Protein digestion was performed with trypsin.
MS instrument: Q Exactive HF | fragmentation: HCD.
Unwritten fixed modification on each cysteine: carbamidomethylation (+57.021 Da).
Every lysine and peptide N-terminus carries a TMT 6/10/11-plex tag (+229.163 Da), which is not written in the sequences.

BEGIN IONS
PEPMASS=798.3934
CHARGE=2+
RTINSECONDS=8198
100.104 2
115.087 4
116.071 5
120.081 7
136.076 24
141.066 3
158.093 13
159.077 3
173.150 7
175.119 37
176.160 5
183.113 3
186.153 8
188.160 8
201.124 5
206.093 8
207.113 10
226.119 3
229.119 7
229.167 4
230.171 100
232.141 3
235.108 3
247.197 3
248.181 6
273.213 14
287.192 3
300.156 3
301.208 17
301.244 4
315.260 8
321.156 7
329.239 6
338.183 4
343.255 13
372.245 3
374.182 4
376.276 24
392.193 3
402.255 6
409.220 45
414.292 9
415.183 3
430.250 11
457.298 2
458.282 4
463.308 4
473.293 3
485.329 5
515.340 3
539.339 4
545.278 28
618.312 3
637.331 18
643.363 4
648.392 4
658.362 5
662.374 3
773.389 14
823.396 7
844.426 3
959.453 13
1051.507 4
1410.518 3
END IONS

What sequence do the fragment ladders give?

The precursor ion at m/z 798.3934 carries charge 2+, so its neutral mass is 1594.772 Da.

y series | from C-terminus | start H2O + H+ (19.018):
y1 175.119: +156.101 = R
y2 338.183: +163.064 = Y
y3 409.220: +71.037 = A
y5 637.331: +228.111 = a gap (could be D + L/I, or E + V, or M + P, in either order)
y(n) 823.396: +186.065 = a gap (could be W, or A + D, or E + G, in either order)
y(n) 1051.507: +228.111 = a gap (could be D + L/I, or E + V, or M + P, in either order)
Delta (MH+ - last y): 544.27 = a gap (could be E + W, after taking off the terminal +229.16, in either order)

From a start of one proton (1.007), the b ions read from the N-terminal end:
b1 301.208: +300.201 = A with the terminal +229.16
b2 430.250: +129.042 = E
b3 545.278: +115.028 = D
b4 658.362: +113.084 = L/I
b5 773.389: +115.027 = D
b6 844.426: +71.037 = A
b7 959.453: +115.027 = D

That gives AEDLDAD[228.111]AYR; these steps do not settle the rest. L = Leu or Ile.

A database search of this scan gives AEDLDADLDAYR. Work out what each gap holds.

The gap of 228.111 is LD, calculated 228.111.
Total: 1594.768 Da calculated, 1594.772 Da from the precursor.

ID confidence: 0.99
Fragment ions:
230.171 → tag ion
409.220 → y3
175.119 → y1
545.278 → b3
136.076 → Y immonium
637.331 → y5
301.208 → b1
773.389 → b5
273.213 → a1
158.093 → y1-NH3
959.453 → b7
430.250 → b2
207.113 → internal-AY-CO
229.119 → internal-DL
321.156 → y2-NH3
823.396 → y7
402.255 → a2
201.124 → internal-DL-CO
658.362 → b4
338.183 → y2
1051.507 → y9
392.193 → y3-NH3
300.156 → internal-LDA
235.108 → internal-AY
844.426 → b6
415.183 → internal-DLDA